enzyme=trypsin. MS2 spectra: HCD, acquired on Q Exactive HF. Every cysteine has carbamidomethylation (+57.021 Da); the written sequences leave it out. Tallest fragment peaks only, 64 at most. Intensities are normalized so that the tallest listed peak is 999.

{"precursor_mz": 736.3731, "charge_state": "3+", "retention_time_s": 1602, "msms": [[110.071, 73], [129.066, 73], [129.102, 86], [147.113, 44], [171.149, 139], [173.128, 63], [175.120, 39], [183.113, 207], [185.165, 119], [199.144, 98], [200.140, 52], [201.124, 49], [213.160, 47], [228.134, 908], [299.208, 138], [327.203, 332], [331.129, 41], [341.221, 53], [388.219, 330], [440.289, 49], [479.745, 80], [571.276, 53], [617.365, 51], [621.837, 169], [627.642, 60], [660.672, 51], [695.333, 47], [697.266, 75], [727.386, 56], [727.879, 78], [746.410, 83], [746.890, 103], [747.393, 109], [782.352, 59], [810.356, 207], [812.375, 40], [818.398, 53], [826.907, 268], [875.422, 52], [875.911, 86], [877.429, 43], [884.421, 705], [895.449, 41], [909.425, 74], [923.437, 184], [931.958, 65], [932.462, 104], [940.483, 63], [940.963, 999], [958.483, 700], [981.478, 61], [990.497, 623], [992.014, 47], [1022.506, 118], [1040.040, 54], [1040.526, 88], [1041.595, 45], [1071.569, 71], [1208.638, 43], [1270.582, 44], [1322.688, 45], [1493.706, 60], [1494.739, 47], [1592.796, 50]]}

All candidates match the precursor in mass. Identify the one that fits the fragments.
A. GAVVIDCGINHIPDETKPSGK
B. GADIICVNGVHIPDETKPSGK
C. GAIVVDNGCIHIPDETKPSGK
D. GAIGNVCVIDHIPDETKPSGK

The answer is A. How many b and y ions does each candidate match? 18 for A, 10 for B, 14 for C and 10 for D.

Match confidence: confident, 99%
What each peak is:
immonium H 110.071
b2 129.066
y1-H2O 129.102
y1 147.113
int. VV-CO 171.149
int. VI-CO 185.165
int. VV 199.144
a3 200.140
int. VI 213.160
b3 228.134
a4 299.208
b4 327.203
y4 388.219
b5 440.289
y9++ 479.745
int. PDETK 571.276
y6 617.365
y18+++ 660.672
y7 746.410
y14++ 746.890
y14++ M+1 747.393
y15-NH3++ 818.398
y15++ 826.907
y16-H2O++ 875.422
y16-NH3++ 875.911
y16++ 884.421
y17-H2O++ 931.958
y17-H2O++ M+1 932.462
y9-H2O 940.483
y17++ 940.963
y9 958.483
b10-H2O 981.478
y18++ 990.497
b20-NH3++ 1022.506
y19++ 1040.040
y10 1071.569
y11 1208.638